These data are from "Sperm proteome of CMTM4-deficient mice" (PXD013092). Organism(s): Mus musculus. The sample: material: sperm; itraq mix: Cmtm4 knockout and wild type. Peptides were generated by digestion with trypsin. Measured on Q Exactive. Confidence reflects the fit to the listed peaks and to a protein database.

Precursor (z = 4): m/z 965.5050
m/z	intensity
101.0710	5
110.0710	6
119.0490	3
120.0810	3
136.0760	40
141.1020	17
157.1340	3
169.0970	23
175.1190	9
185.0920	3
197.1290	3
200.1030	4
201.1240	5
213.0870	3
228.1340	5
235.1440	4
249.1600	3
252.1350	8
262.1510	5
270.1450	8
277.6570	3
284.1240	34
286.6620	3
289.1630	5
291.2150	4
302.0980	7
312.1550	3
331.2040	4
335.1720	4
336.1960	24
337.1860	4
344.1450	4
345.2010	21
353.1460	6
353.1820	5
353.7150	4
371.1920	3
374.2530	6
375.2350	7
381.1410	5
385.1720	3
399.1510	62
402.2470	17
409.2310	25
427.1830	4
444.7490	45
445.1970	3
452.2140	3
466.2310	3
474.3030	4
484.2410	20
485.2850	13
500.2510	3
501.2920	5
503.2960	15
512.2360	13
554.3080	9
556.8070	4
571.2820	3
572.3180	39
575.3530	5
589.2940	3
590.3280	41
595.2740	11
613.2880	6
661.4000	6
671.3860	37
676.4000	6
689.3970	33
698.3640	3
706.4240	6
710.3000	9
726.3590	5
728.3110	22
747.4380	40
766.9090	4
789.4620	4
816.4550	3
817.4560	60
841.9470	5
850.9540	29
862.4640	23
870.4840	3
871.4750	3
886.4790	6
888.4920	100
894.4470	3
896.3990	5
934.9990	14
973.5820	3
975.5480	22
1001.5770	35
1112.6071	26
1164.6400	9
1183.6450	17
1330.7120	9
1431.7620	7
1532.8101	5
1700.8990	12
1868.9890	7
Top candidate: [+144.1021]-GSITSVQAIYVPADDLTDPAPATTFAHLDATTVLSR, probability 99%
PTMs: an iTRAQ 4-plex tag on the N-terminus
Formula: C168[13C]3H272N43[15N]O57
Monoisotopic mass: 3857.9809 Da
Precursor error: +2.6 ppm
Explained intensity: 77%
Species: Mus musculus
Precursor neutral mass: 3857.991 Da
Order not fixed by the main ion series: G1-S2, V11-D18, P21-A22
Ions assigned:
175.1190  y1
262.1510  y2
375.2350  y3
474.3030  y4
575.3530  y5
676.4000  y6
747.4380  y7
862.4640  y8
975.5480  y9
1112.6071  y10
556.8070  y10++
1183.6450  y11
1330.7120  y12
1431.7620  y13
1532.8101  y14
766.9090  y14++
1700.8990  y16
850.9540  y16++
886.4790  y17++
1868.9890  y18
934.9990  y18++
289.1630  b2
402.2470  b3
503.2960  b4
590.3280  b5
689.3970  b6
817.4560  b7
888.4920  b8
1001.5770  b9
1164.6400  b10
841.9470  y16-H2O++
485.2850  b4-H2O
572.3180  b5-H2O
671.3860  b6-H2O
870.4840  b8-H2O
374.2530  a3
661.4000  a6
789.4620  a7
973.5820  a9
141.1020  PA-CO internal
169.0970  PA internal
185.0920  DP-CO internal
197.1290  VP internal
200.1030  QA internal
201.1240  SI internal
213.0870  DP internal
228.1340  VQ internal
252.1350  PAT-H2O internal
270.1450  PAT internal
284.1240  PAD internal
302.0980  ADD internal
337.1860  PAPA internal
344.1450  DDL internal
371.1920  PATT internal
385.1720  TDPA internal
399.1510  PADD internal
445.1970  DDLT internal
512.2360  PADDL internal
613.2880  PADDLT internal
101.0710  imm(Q)
110.0710  imm(H)
120.0810  imm(F)
136.0760  imm(Y)